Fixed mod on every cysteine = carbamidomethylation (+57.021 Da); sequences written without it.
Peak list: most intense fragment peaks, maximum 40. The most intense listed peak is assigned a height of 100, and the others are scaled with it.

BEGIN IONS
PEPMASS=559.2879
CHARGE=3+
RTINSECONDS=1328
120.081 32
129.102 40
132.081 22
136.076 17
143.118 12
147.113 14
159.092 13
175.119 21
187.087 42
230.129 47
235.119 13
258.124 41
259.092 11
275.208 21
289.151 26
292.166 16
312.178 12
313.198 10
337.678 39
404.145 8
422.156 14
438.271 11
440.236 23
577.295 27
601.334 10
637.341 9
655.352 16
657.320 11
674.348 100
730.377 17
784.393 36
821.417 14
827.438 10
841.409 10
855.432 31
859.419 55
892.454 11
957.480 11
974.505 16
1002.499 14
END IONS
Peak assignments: 175.119: y1 +R, 312.178: y2 +H, 440.236: y3 +Q, 577.295: y4 +H, 289.151: y4^2, 674.348: y5 +P, 337.678: y5^2, 821.417: y6 +F, 892.454: y7 +A, 313.198: b2 +[Carbamyl]-RI, 655.352: b6, 784.393: b7 +E, 855.432: b8 +A, 1002.499: b9 +F, 657.320: y5-NH3, 637.341: b6-H2O, 827.438: a8, 974.505: a9, 235.119: PH internal, 120.081: immonium F
Peptide matches:
#1 [Carbamyl]-RIPGSTEAFPHQHR	firm
PTMs: carbamylation on the N-terminus | Cleavages seen: 9 of 13 | Source protein: Paired amphipathic helix protein Sin3a (SIN3A, Q96ST3) | Residues the ladder does not order: R1-I2, P3-T6

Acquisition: The sample was obtained from Homo sapiens. Experimental condition: clinical group: histologically normal; time: adult; material: natural killer cells; extract: basic reversed-phase peptide fractionation; method: basic reversed-phase fractionation, LTQ Orbitrap Elite; fraction: 27. Protein cleavage by trypsin. Peptide fragmentation: HCD.